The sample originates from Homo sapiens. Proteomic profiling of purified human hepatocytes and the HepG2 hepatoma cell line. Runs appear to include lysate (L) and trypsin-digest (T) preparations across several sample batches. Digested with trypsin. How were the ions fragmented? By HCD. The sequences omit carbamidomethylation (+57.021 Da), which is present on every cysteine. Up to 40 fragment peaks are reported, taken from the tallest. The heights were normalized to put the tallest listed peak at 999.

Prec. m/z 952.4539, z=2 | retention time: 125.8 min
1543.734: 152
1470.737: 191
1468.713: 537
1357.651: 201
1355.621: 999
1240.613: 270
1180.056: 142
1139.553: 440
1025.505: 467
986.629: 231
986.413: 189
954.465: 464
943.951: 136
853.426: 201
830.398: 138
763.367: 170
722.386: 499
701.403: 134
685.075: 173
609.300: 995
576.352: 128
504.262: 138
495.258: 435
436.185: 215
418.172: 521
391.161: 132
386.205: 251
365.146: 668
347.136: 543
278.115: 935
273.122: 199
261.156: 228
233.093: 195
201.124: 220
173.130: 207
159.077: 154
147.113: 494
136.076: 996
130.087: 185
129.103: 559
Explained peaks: 1355.621 = y12, 136.076 = Y immonium, 609.300 = y5, 278.115 = b2, 365.146 = b3, 129.103 = y1-18, 347.136 = b3-18, 1468.713 = y13, 418.172 = b4-18, 722.386 = y6, 147.113 = y1, 1025.505 = y9, 954.465 = y8, 1139.553 = y10, 495.258 = y4, 1240.613 = y11, 386.205 = int(NSAL), 261.156 = y2, 436.185 = b4, 853.426 = y7, 273.122 = int(NSA), 130.087 = y1-17, 159.077 = int(SA)
Candidate: YNSALDTNATMINSFNK - 99%
PTMs: none
Calculated monoisotopic mass: 1902.8782 Da
Error: +7.9 ppm
Intensity explained: 80%
Bonds covered: 14 of 16
Protein: Zinc fingers and homeoboxes protein 2 (ZHX2, Q9Y6X8)
Protein positions: 267-283
Protein's organism: Homo sapiens
Observed mass: 1902.893 Da
Order not shown by the fragments: Y1-N2, S14-F15